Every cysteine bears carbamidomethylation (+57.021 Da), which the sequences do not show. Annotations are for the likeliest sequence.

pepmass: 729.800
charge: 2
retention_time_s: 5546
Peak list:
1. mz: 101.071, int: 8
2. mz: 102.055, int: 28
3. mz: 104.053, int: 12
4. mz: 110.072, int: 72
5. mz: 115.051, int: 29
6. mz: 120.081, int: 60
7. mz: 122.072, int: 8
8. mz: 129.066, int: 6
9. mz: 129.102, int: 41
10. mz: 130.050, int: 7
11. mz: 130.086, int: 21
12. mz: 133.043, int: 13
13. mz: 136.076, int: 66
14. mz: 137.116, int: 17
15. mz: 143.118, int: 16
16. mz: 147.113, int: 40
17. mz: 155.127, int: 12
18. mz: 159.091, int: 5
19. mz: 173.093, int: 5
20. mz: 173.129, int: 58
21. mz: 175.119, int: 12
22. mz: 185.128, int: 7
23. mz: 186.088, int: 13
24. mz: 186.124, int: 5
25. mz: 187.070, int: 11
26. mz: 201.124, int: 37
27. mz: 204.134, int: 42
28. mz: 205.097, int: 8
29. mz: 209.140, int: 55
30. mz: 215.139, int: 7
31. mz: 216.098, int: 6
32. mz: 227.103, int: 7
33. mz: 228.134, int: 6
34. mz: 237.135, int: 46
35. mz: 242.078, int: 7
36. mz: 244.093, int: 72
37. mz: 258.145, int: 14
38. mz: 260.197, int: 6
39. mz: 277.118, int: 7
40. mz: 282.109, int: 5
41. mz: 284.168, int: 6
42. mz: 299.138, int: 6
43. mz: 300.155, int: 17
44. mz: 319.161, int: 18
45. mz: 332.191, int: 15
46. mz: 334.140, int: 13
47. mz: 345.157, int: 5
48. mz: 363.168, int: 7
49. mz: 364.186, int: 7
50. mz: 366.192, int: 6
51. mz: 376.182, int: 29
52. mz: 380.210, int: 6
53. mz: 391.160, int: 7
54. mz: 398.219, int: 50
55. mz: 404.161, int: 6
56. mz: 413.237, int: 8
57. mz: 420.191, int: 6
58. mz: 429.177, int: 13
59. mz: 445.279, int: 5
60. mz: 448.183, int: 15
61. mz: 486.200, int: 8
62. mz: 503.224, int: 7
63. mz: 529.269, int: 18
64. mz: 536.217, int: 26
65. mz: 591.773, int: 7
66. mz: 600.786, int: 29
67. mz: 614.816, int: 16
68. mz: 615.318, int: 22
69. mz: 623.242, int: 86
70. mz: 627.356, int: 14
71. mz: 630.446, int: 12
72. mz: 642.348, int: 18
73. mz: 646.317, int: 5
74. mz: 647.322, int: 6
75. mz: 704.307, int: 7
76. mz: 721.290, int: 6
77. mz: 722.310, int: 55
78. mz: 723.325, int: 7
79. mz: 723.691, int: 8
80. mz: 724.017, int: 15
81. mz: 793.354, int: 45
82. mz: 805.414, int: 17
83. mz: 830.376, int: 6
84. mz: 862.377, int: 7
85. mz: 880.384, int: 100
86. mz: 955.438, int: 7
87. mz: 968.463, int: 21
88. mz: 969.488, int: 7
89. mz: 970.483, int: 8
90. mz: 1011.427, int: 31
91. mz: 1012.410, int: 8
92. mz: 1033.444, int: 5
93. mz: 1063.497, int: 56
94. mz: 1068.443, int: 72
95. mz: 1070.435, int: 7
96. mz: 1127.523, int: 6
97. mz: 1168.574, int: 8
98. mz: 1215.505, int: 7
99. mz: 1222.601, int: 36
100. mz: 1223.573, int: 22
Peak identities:
147.11	y_1 +K
204.13	y_2 +G
319.16	y_3 +N[+0.9840]
376.18	y_4 +G
536.22	y_5 +C
623.24	y_6 +S
722.31	y_7 +V
793.35	y_8 +A
880.38	y_9 +S
1011.43	y_10 +M
1068.44	y_11 +G
1215.51	y_12 +F
115.05	b_2 +GG
244.09	b_3 +E
391.16	b_4 +F
448.18	b_5 +G
129.10	y_1-H2O
130.09	y_1-NH3
186.12	y_2-H2O
704.31	y_7-H2O
862.38	y_9-H2O
216.10	a_3
363.17	a_4
420.19	a_5
721.29	precursor-NH3++
258.15	internal-SAV
334.14	internal-GEF
404.16	internal-VSCG
102.06	Imm-E
104.05	Imm-M
120.08	Imm-F
133.04	Imm-C(cam)
Putative IDs:
  GGEFGMSAVSCGN[+0.9840]GK (fairly high)
Modified residues: deamidation on N13
Theoretical neutral mass: 1457.5915 Da
Explained intensity: 46%
Bonds covered: 13 of 14
Species: Homo sapiens
Precursor neutral mass: 1457.585 Da

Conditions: Sampled organism(s): Homo sapiens. FFPE slices deparaffinised, lysed in SDS/DTT, mixed with super-SILAC standard, FASP trypsin digestion, six-fraction SAX (pH 11–3), C18 StageTips; nanoLC on 50 cm C18 column, Q Exactive data-dependent HCD (top10 batch 1, top5 batch 2). Conditions of this sample: material: formalin-fixed paraffin-embedded tumor tissue; clinical group: diffuse large B-cell lymphoma; mixed: patient tumor and super-SILAC cell line standard; extract: tryptic peptides, strong anion exchange fractionation. The sample was digested using trypsin. Fragmented using HCD.